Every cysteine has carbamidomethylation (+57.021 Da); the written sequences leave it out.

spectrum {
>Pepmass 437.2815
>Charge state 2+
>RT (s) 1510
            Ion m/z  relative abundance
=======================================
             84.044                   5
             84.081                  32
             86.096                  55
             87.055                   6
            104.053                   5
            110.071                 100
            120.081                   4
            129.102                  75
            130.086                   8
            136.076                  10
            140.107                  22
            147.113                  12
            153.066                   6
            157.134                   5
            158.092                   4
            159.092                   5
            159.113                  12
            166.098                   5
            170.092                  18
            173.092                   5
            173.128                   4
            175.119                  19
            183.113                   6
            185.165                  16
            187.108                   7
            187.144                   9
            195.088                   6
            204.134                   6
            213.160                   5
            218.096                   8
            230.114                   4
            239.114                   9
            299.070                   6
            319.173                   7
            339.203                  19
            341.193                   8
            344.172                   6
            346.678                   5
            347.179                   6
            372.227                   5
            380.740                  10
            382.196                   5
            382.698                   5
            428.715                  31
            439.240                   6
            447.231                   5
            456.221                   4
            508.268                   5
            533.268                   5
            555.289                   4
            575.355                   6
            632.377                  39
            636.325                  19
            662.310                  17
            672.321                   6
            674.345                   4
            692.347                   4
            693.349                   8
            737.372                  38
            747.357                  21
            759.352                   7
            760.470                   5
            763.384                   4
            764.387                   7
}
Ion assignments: 147.113 y1 +K | 575.355 y4 +PK(+56.03)F | 632.377 y5 +G | 760.470 y6 +K | 380.740 y6++ | 129.102 y1-H2O | 130.086 y1-NH3 | 372.227 y6-NH3++ | 84.081 imm K-NH3 | 86.096 imm L/I | 120.081 imm F
Best candidate: LKGPK(+56.03)FK
Confidence: favoured
Observed mass: 872.548 Da

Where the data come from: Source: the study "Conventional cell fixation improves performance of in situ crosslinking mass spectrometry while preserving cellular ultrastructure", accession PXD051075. The study covers Escherichia coli and Homo sapiens. Proteolysis: trypsin. Mass spectrometer: Orbitrap Eclipse. Fragmentation method: HCD.